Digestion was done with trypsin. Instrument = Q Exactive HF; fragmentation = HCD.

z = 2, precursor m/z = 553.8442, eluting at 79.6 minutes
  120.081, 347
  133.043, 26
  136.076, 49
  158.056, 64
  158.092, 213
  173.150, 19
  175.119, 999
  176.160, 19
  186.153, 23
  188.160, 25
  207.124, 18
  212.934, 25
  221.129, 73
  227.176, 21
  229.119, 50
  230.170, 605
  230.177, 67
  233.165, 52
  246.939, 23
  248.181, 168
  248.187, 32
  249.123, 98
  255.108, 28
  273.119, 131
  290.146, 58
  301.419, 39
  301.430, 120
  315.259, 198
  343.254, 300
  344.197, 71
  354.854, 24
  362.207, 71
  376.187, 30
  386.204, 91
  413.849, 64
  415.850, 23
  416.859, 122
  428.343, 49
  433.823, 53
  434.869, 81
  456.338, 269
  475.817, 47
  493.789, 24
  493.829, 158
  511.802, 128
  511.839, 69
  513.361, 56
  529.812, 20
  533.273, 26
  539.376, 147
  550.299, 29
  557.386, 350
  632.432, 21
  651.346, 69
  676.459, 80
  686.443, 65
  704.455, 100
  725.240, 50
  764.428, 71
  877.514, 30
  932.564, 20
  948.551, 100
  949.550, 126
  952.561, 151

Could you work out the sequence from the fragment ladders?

A precursor at m/z 553.8442 with charge 2+ means a neutral mass of 1105.674 Da.

y series (read from the C-terminus; start 19.018, water plus a proton):
y1 175.119: +156.101 = R
y2 290.146: +115.027 = D
y4 550.299: +260.153 = perhaps F + L/I (order unknown)
y5 651.346: +101.047 = T
y6 764.428: +113.082 = L/I
Step from the final y ion to the whole peptide (MH+): 342.25 = L/I with the terminal +229.16

b fragments, read from the N-terminus, starting with one proton (1.007):
b1 343.254: +342.247 = L/I with the terminal +229.16
b2 456.338: +113.084 = L/I
b3 557.386: +101.048 = T
b4 704.455: +147.069 = F
b6 932.564: +228.109 = perhaps D + L/I, or E + V, or M + P (order unknown)
The last b ion falls 156.11 short of MH+ minus water, which corresponds to R

The complement of y 290.146 lies 113.09 from b 704.455: L/I

The assignment is [TMT6plex]-LLTFLDR, and calculation gives its mass as 1105.670 Da. Note that the steps do not separate L from I.

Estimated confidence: 99%
Peak annotations: immonium F 120.081 | y1-NH3 158.092 | y1 175.119 | internal TF-CO 221.129 | internal LD 229.119 | intact tag 230.170 | internal TF 249.123 | y2-NH3 273.119 | y2 290.146 | a1 315.259 | b1 343.254 | internal LTF-H2O 344.197 | internal LTF 362.207 | internal FLD 376.187 | y3-NH3 386.204 | a2 428.343 | b2 456.338 | y4-NH3 533.273 | b3-H2O 539.376 | y4 550.299 | b3 557.386 | y5 651.346 | a4 676.459 | b4-H2O 686.443 | b4 704.455 | y6 764.428 | b6 932.564